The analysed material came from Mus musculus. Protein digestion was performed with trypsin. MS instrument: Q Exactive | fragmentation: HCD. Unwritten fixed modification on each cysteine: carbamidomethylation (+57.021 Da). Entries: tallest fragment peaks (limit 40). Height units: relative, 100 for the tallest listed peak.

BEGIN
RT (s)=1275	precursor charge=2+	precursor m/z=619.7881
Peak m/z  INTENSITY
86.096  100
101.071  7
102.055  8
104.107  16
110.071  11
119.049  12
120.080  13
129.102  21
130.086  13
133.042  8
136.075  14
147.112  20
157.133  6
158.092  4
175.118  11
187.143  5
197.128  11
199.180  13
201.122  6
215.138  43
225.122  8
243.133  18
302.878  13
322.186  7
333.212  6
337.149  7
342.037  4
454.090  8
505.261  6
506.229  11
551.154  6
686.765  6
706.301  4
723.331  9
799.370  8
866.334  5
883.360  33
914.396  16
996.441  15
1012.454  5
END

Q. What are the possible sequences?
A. ELICW[Dioxidation]GDSVK
Confidence: 90%
Not ruled out: none

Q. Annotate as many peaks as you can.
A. 147.112: y1, 333.212: y3, 505.261: y5, 723.331: y6, 883.360: y7, 996.441: y8, 243.133: b2, 129.102: y1-H2O, 130.086: y1-NH3, 706.301: y6-NH3, 866.334: y7-NH3, 225.122: b2-H2O, 102.055: a1, 215.138: a2, 551.154: CW[Dioxidation]GD internal, 86.096: Imm-L/I, 133.042: Imm-C(cam)

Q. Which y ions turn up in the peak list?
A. y1, y3, y5, y6, y7 and y8.

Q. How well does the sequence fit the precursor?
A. The deviation from the calculated m/z of 619.7897 is -2.6 ppm.

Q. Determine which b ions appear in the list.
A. b2.

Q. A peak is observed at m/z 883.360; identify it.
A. The signal at m/z 883.360 corresponds to y7, namely the last 7 residues (CWGDSVK), charge 1+.